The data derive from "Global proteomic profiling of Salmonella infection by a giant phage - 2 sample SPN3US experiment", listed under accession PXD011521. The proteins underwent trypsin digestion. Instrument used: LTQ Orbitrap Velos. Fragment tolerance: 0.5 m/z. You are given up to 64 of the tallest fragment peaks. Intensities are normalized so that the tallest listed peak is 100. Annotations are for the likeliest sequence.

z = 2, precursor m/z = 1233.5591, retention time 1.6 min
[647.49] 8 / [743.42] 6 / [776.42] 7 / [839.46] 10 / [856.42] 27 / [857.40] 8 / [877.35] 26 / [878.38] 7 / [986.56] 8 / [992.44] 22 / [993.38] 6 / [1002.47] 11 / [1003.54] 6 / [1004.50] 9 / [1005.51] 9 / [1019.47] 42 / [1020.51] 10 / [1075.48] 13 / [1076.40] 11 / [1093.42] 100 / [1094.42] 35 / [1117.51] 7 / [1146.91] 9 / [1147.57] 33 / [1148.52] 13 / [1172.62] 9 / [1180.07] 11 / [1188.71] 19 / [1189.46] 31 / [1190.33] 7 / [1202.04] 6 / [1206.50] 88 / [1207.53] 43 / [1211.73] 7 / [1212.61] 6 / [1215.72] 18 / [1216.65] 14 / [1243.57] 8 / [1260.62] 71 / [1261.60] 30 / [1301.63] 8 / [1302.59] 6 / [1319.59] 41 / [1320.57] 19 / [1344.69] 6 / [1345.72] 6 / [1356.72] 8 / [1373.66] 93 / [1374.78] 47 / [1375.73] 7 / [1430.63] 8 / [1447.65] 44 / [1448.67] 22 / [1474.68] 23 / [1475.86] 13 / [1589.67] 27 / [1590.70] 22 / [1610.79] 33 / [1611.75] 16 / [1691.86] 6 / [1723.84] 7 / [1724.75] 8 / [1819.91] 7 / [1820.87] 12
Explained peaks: [(776.42, "y_7"), (877.35, "y_8 +T"), (992.44, "y_9 +D"), (1093.42, "y_10 +T"), (1206.50, "y_11 +I"), (1319.59, "y_12 +I"), (1447.65, "y_13 +Q"), (1610.79, "y_14 +Y"), (1723.84, "y_15 +L"), (743.42, "b_7"), (856.42, "b_8 +L"), (1019.47, "b_9 +Y"), (1147.57, "b_10 +Q"), (1260.62, "b_11 +I"), (1373.66, "b_12 +I"), (1474.68, "b_13 +T"), (1589.67, "b_14 +D"), (1819.91, "b_16 +TE"), (1075.48, "y_10-H2O"), (1189.46, "y_11-NH3"), (1301.63, "y_12-H2O"), (1430.63, "y_13-NH3"), (839.46, "b_8-NH3"), (1002.47, "b_9-NH3"), (1243.57, "b_11-NH3"), (1356.72, "b_12-NH3"), (1345.72, "a_12"), (857.40, "b_8 13C"), (878.38, "y_8 13C"), (993.38, "y_9 13C"), (1003.54, "b_9-NH3 13C"), (1020.51, "b_9 13C"), (1094.42, "y_10 13C"), (1148.52, "b_10 13C"), (1190.33, "y_11-NH3 13C"), (1207.53, "y_11 13C"), (1261.60, "b_11 13C"), (1320.57, "y_12 13C"), (1374.78, "b_12 13C"), (1448.67, "y_13 13C"), (1475.86, "b_13 13C"), (1590.70, "b_14 13C"), (1611.75, "y_14 13C"), (1724.75, "y_15 13C")]
Leading candidate: AALNDEELYQIITDTEGEQNEA (90%)
Modifications: none | Elemental formula: C103H160N26O44 | Calculated monoisotopic mass: 2465.1082 Da | Intensity explained: 86% | Backbone bonds with an ion: 10 of 21 | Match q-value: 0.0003 | Measured neutral mass: 2465.104 Da